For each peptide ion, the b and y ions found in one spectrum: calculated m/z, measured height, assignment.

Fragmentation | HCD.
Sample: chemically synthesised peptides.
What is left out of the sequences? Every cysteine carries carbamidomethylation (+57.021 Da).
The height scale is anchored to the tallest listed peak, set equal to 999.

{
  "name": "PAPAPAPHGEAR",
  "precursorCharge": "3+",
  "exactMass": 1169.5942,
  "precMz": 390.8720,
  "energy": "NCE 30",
  "peaks": {"169.097": [832, "b2+"],"175.119": [76, "y1+"],"246.156": [162, "y2+"],"266.150": [88, "b3+"],"285.143": [200, "y5++"],"333.670": [999, "y6++"],"337.187": [165, "b4+"],"369.188": [159, "y7++"],"417.714": [895, "y8++"],"432.220": [220, "y4+"],"453.233": [300, "y9++"],"501.759": [112, "y10++"],"537.278": [58, "y11++"],"569.279": [122, "y5+"],"666.332": [620, "y6+"],"737.369": [151, "y7+"],"834.422": [506, "y8+"],"905.459": [120, "y9+"]}
}

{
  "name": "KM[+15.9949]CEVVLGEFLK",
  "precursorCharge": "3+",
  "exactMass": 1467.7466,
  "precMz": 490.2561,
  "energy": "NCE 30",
  "peaks": {"147.113": [280, "y1+"],"260.197": [215, "y2+"],"283.109": [146, "b4++"],"353.710": [135, "y6++"],"407.265": [143, "y3+"],"536.308": [113, "y4+"],"565.211": [534, "b4+"],"593.329": [999, "y5+"],"664.279": [813, "b5+"],"706.413": [957, "y6+"],"763.348": [487, "b6+"],"805.482": [331, "y7+"]}
}

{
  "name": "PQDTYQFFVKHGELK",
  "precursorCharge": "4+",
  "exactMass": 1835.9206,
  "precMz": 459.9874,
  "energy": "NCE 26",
  "peaks": {"147.113": [361, "y1+"],"226.119": [111, "b2+"],"260.197": [351, "y2+"],"341.146": [296, "b3+"],"405.745": [203, "y7++"],"442.193": [865, "b4+"],"446.261": [75, "y4+"],"479.279": [620, "y8++"],"552.814": [999, "y9++"],"583.320": [340, "y5+"],"605.257": [390, "b5+"],"616.843": [287, "y10++"],"711.415": [238, "y6+"],"733.315": [104, "b6+"]}
}